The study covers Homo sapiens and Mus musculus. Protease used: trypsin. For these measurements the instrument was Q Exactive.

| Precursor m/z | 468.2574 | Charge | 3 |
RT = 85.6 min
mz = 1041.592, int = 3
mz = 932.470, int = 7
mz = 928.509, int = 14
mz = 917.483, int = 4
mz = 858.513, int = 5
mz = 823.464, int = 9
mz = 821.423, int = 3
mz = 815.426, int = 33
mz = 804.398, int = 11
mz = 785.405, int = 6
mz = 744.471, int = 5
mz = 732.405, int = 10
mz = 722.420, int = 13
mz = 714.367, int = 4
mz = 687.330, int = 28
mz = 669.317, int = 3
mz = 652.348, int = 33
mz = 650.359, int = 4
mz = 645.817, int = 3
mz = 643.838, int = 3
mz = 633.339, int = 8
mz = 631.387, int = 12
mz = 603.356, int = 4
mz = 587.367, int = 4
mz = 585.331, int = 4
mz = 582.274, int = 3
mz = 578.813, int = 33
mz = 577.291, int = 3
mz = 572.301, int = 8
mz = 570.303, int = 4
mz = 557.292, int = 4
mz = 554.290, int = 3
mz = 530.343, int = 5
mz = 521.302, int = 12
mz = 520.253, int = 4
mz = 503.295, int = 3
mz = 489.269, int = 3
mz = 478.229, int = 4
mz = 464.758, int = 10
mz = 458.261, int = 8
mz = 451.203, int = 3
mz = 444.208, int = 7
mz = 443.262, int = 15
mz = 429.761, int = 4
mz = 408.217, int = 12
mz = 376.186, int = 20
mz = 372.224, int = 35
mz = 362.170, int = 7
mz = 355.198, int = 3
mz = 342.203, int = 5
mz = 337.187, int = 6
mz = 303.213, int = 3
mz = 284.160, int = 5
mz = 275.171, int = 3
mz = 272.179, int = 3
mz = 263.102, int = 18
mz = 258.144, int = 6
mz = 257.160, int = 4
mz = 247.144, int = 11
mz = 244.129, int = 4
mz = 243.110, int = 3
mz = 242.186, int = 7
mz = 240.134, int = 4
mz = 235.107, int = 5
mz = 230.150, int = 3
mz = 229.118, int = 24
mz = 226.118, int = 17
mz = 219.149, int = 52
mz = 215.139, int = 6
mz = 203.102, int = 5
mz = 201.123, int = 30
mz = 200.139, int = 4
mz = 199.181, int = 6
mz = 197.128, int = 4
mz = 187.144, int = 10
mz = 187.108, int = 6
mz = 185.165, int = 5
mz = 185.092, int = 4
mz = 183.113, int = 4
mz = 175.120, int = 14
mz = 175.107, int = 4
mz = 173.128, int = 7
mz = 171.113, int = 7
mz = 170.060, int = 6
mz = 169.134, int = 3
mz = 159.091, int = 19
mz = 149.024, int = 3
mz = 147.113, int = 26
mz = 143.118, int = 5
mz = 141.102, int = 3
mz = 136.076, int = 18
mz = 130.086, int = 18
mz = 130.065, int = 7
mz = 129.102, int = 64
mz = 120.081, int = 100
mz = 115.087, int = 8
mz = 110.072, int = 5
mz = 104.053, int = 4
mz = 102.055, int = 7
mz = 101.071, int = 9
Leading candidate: VFDLLKDEAPQK
Certainty: 99%
Mods: none | Precursor mass error: -0.0 ppm | Share of listed intensity explained: 67% | Cleavages seen: 11 of 11 | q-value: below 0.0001 | Organism: Homo sapiens
Explained peaks:
- 147.113: y(1)
- 275.171: y(2)
- 372.224: y(3)
- 443.262: y(4)
- 572.301: y(5)
- 687.330: y(6)
- 815.426: y(7)
- 408.217: y(7)^2
- 928.509: y(8)
- 464.758: y(8)^2
- 1041.592: y(9)
- 521.302: y(9)^2
- 578.813: y(10)^2
- 652.348: y(11)^2
- 247.144: b(2)
- 362.170: b(3)
- 129.102: y(1)-H2O
- 130.086: y(1)-NH3
- 257.160: y(2)-H2O
- 258.144: y(2)-NH3
- 355.198: y(3)-NH3
- 554.290: y(5)-H2O
- 669.317: y(6)-H2O
- 570.303: y(10)-NH3^2
- 643.838: y(11)-NH3^2
- 219.149: a(2)
- 201.123: DL-CO internal
- 226.118: PQ internal
- 229.118: DL internal
- 235.107: FD-CO internal
- 242.186: LK internal
- 244.129: KD internal
- 263.102: FD internal
- 342.203: DLL internal
- 376.186: FDL internal
- 444.208: KDEA internal
- 489.269: FDLL internal
- 101.071: Q immonium
- 102.055: E immonium
- 120.081: F immonium